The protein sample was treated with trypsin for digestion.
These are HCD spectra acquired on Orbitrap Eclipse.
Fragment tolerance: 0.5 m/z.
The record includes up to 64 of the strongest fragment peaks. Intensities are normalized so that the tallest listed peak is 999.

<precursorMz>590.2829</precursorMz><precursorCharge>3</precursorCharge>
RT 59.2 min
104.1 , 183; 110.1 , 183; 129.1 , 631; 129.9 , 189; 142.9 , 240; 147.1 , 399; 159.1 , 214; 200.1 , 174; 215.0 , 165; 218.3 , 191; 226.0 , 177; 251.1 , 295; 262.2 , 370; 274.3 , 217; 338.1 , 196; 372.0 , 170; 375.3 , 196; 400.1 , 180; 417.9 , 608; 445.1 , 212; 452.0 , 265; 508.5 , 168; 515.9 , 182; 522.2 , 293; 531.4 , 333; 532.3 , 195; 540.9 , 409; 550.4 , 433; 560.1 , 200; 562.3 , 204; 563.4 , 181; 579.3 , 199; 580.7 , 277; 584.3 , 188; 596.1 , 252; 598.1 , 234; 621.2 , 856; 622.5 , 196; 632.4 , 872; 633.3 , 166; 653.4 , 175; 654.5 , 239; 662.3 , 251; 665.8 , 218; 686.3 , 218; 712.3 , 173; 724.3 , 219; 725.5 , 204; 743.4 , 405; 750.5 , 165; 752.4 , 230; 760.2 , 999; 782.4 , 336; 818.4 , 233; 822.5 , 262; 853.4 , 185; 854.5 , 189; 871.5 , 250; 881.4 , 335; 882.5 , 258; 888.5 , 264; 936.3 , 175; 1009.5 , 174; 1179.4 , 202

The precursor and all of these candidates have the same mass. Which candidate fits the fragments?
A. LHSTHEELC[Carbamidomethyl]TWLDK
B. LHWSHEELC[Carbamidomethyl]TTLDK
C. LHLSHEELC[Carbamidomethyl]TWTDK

Final answer: A, LHSTHEELC[Carbamidomethyl]TWLDK. Matches (b and y ions) = 11 for A, 5 for B and 6 for C.

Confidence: firm, 99%
Labelled peaks:
147.1  y1
262.2  y2
375.3  y3
662.3  y5
822.5  y6
665.8  y10^2
760.2  y12^2
251.1  b2
338.1  b3
417.9  b7^2
129.1  y1-H2O
110.1  imm(H)
159.1  imm(W)